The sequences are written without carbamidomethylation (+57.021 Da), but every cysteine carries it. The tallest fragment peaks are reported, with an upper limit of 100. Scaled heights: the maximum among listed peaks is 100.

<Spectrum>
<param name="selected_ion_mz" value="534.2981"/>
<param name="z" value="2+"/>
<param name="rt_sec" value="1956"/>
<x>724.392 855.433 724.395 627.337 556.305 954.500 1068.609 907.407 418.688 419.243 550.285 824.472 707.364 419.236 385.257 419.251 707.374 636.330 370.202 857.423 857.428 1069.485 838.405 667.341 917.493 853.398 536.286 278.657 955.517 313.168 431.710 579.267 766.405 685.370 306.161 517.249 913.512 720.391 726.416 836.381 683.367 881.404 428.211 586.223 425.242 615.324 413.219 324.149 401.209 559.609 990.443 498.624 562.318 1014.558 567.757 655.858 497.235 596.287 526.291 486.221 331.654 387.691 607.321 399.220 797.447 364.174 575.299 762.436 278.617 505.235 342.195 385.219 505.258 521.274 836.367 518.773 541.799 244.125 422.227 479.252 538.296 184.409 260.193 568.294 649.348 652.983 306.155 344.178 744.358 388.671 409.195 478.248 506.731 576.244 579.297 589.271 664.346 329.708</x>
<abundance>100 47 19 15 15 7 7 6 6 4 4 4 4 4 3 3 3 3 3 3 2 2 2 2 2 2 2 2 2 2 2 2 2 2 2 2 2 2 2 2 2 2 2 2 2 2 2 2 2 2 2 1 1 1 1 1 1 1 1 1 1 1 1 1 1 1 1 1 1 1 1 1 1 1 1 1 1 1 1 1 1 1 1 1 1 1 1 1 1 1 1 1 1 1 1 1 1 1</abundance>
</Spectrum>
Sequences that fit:
1. IVMPAHLMR, 99%
PTMs: none; Chemical formula: C47H82N14O10S2; Monoisotopic mass: 1066.5780 Da; Mass error: +3.4 ppm; Residues whose order the peaks leave open: M8-R9
Matched peaks: 306.16: y2 | 419.24: y3 | 556.31: y4 | 278.66: y4 2+ | 627.34: y5 | 724.39: y6 | 855.43: y7 | 954.50: y8 | 649.35: b6 | 762.44: b7 | 538.30: y4-H2O | 707.36: y6-NH3 | 838.41: y7-NH3 | 306.16: internal-PAH

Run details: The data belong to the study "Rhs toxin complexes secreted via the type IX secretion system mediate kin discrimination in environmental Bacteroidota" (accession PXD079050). The biological material was derived from Chryseobacterium nematophagum. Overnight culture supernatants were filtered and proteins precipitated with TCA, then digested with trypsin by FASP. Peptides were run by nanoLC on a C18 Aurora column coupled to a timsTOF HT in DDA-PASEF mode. The digest was prepared with trypsin. Mass spectrometer: timsTOF HT.